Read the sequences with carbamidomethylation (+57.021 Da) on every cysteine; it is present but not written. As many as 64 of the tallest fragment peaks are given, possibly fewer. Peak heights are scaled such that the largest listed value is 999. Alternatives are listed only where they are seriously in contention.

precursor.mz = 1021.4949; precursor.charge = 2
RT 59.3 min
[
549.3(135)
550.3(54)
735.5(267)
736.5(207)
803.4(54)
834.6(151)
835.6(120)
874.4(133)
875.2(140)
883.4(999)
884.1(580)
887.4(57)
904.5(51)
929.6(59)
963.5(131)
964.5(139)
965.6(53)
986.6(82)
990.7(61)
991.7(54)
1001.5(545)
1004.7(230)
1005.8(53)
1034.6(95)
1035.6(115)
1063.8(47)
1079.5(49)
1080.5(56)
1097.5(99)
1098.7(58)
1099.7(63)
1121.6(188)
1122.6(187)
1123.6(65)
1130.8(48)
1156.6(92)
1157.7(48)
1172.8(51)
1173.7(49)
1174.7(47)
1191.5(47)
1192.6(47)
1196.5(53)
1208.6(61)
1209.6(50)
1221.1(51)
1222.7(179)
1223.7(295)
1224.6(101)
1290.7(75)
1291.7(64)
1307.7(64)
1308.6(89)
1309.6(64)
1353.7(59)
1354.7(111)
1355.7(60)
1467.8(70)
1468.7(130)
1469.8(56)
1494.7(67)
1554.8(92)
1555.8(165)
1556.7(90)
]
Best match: YNPLSNMTSAEVWNFLR, 99%
Monoisotopic mass: 2040.9727 Da
Explained intensity: 37%
Precursor neutral mass: 2040.975 Da
Order not fixed by the main ion series: Y1-N2, P3-L4, N14-R17
Peak assignments: 549.3: y4, 550.3: y4 iso1, 735.5: y5, 803.4: b7-17, 834.6: y6, 883.4: y15(2+), 904.5: b8-17, 963.5: y7, 1034.6: y8, 1079.5: b10, 1121.6: y9, 1191.5: b11-17, 1208.6: b11, 1209.6: b11 iso1, 1222.7: y10, 1290.7: b12-17, 1291.7: b12-17 iso1, 1307.7: b12, 1353.7: y11, 1467.8: y12, 1554.8: y13

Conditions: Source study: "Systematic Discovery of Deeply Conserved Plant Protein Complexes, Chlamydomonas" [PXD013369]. Sample from Chlamydomonas reinhardtii. Native lysis (liquid N2 grinding, freeze-thaw, NP40 buffer, sonication) or CelLytic PN nuclear extraction; SEC (BioSep-SEC-s4000) or mixed-bed ion exchange (PolyWAX-PolyWAX-PolyCAT); trypsin digestion (SP3 or in solution); C18 desalting; 75 min topspeed CID LC-MS/MS on Orbitrap Fusion or Fusion Lumos. Conditions of this sample: run type: fraction series; material: whole cells; fraction: 50. Digestion was done with trypsin. The technique used to fragment the peptides was CID. Expect fragment mass errors of up to 0.5 m/z.